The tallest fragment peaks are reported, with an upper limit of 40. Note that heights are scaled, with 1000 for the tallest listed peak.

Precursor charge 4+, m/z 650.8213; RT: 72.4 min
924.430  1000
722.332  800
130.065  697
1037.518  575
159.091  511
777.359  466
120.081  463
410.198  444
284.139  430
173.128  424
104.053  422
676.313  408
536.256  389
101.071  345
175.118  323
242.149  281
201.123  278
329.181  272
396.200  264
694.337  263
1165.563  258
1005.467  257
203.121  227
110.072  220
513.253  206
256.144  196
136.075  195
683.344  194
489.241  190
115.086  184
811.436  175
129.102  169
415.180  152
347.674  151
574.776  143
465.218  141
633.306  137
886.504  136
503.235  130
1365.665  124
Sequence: AAQHGAWPWMVSLQIFTYNSHR, 99%
Modified residues: none; Precursor mass error: +0.7 ppm; Matched intensity: 83%; Protein match: Acrosin (ACR, P10323); Position in protein: 48-69; Taxon: Homo sapiens
Peak annotations:
- y1 +R, 175.118
- y4 +NSH, 513.253
- y5 +Y, 676.313
- y6 +T, 777.359
- y7 +F, 924.430
- y8 +I, 1037.518
- y9 +Q, 1165.563
- y11 +SL, 1365.665
- y11(2+), 683.344
- b5, 465.218
- b6 +A, 536.256
- b7 +W, 722.332
- b8(2+) +P, 410.198
- b9 +W, 1005.467
- b9(2+), 503.235
- y9-NH3(2+), 574.776
- a2, 115.086
- a7, 694.337
- internal-SL-CO, 173.128
- internal-SL, 201.123
- internal-LQ, 242.149
- internal-WP-CO, 256.144
- internal-WP, 284.139
- internal-SLQ, 329.181
- internal-PWM, 415.180
- imm. Q, 101.071
- imm. M, 104.053
- imm. H, 110.072
- imm. F, 120.081
- imm. Y, 136.075
- imm. W, 159.091

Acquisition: Species of origin: Homo sapiens. Recorded for this sample: material: ejaculated spermatozoa. Proteins were digested with trypsin. Precursors were fragmented using HCD.